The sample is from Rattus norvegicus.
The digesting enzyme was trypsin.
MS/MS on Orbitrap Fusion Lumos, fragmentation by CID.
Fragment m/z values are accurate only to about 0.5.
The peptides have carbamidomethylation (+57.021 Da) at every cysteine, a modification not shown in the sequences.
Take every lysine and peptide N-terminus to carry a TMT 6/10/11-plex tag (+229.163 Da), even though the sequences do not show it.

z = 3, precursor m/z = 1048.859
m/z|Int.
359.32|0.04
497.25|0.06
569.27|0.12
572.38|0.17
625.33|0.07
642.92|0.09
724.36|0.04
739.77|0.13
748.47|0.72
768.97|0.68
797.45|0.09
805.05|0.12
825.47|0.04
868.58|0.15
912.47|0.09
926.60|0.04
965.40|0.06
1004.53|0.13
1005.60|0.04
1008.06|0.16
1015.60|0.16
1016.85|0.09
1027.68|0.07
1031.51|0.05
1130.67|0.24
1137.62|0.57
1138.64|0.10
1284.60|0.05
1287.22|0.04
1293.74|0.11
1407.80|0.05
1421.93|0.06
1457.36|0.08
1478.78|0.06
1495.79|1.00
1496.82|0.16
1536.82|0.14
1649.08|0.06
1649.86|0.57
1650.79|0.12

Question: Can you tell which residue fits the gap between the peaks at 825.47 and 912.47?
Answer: With a residue mass of 87.03, serine (S) matches the gap of 87.00.

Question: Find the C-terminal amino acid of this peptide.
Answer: Arginine (R).

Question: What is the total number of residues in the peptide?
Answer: The peptide has 26 residues.

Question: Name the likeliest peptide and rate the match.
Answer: LTQPQAFDYNEIPNFPQSTVQGHAGR
P(correct): 99%

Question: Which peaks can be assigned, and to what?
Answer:
ion	m/z
y14	1495.79
y14^2	748.47
b11^2	768.97
y11	1137.62
b12	1649.86
b8	1130.67
b3	572.38
y14 isotope	1496.82
y18^2	1008.06
b7	1015.60
b6	868.58
b11	1536.82
b15^2	1004.53
y15^2	805.05
y11^2	569.27
b12 isotope	1650.79
b9	1293.74
y11 isotope	1138.64
y9	912.47
b5	797.45
y12^2	642.92
b24^2	1457.36
y6	625.33
y14-17	1478.78
y5	497.25
b23^2	1421.93
b10	1407.80
y12	1284.60
y17^2	926.60
y7	724.36
y23^2	1287.22
y8	825.47